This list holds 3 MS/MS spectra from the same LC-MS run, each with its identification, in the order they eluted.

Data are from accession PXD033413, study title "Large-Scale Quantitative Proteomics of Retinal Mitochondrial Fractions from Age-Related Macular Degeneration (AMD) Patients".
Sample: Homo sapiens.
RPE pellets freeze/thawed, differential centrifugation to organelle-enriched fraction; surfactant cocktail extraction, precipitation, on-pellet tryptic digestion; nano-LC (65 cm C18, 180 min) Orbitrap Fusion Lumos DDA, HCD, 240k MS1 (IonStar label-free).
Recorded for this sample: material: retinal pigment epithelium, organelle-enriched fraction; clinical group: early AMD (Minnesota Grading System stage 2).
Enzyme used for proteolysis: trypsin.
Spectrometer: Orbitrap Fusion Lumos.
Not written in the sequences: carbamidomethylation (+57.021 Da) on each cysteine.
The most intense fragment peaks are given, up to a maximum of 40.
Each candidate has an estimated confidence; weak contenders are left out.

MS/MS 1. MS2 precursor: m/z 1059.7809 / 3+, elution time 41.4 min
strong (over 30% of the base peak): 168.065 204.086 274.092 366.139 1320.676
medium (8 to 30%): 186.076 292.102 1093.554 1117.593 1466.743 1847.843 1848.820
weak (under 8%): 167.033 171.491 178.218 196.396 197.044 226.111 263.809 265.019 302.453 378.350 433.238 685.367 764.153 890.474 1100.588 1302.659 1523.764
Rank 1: VQPFN[Glycan:HexNAc4Hex5Fuc1NeuAc1]VTQGK, probability 90%
Annotation:
433.238 y4
890.474 y8
685.367 b6
168.065 oxonium HexNAc-2H2O
186.076 oxonium HexNAc-H2O
204.086 oxonium HexNAc
274.092 oxonium NeuAc-H2O
292.102 oxonium NeuAc
366.139 oxonium HexHexNAc
1117.593 Y0
1320.676 Y1
1466.743 Y1+Fuc
1523.764 Y2
1847.843 Y4

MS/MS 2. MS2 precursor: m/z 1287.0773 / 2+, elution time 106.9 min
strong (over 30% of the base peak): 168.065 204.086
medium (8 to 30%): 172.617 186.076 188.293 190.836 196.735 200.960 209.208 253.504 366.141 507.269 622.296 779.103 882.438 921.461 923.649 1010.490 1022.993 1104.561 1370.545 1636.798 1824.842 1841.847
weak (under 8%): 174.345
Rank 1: TPMTN[Glycan:HexNAc2Hex2]SSIQFLDNAFR at M+1, probability 90%
Annotation:
507.269 y4
622.296 y5
882.438 y7
1010.490 y8
168.065 oxonium HexNAc-2H2O
186.076 oxonium HexNAc-H2O
204.086 oxonium HexNAc
366.141 oxonium HexHexNAc
921.461 Y0²⁺
1022.993 Y1²⁺

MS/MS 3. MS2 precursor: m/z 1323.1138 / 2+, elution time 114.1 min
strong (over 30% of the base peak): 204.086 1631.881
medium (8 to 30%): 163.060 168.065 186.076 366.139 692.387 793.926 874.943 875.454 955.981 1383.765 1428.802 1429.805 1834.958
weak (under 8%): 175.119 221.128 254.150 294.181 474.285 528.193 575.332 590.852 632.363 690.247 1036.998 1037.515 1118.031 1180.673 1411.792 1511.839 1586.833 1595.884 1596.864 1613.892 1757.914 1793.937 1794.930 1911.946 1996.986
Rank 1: FTPPVVN[Glycan:HexNAc2Hex5]VTWLR, probability 90%
Annotation:
175.119 y1
474.285 y3
575.332 y4
1180.673 y10
590.852 y10²⁺
632.363 y11-H2O²⁺
221.128 a2
168.065 oxonium HexNAc-2H2O
186.076 oxonium HexNAc-H2O
204.086 oxonium HexNAc
366.139 oxonium HexHexNAc
528.193 oxonium Hex2HexNAc
1428.802 Y0
1631.881 Y1
1834.958 Y2
1996.986 Y3
294.181 int(PPV)
1429.805 Y0 M+1